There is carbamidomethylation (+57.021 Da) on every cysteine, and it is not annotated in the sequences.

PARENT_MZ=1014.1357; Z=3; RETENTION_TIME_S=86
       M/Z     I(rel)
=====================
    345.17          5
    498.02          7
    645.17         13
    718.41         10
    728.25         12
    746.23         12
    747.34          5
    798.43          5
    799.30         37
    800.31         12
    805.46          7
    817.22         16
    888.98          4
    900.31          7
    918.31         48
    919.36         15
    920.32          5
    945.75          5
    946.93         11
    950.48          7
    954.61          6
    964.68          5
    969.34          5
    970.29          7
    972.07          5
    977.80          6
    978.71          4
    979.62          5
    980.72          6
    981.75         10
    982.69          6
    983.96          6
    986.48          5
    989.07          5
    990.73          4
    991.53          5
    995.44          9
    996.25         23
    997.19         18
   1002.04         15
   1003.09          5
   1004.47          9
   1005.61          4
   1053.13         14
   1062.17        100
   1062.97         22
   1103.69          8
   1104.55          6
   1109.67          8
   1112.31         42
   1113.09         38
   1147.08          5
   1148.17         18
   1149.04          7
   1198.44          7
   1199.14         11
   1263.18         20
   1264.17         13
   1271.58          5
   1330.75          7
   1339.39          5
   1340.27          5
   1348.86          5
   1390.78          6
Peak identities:
y3 +TPK	345.17
y8	718.41
y9 +S	805.46
y22++	1112.31
y23++ +A	1148.17
y24++ +T	1198.44
b5	498.02
b6 +F	645.17
b7 +T	746.23
b8 +A	817.22
b9 +T	918.31
y20-H2O++	1004.47
y22-H2O++	1103.69
y25-H2O++	1263.18
b7-H2O	728.25
b8-H2O	799.30
b16-H2O++	798.43
b21-H2O++	1109.67
b20-H2O++ or y21-H2O++	1053.13
y21++ or b20++	1062.17
b7 iso1	747.34
b8-H2O iso1	800.31
b9 iso1	919.36
Peptide call: (-17.03)-QAAEDFTATPSPADEVAYFQLSGGTTGTPK 0.90
Molecular formula: C134H198N32O49
Theoretical neutral mass: 3039.3985 Da
Explained intensity: 56%
Neutral mass: 3039.385 Da
Order not shown by the fragments: Q1-D5, P10-L21, G23-G27, T28-K30

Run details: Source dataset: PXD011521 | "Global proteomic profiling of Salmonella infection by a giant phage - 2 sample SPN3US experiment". Digestion: trypsin. The measurements were made on LTQ Orbitrap Velos. Fragment m/z values are accurate only to about 0.5.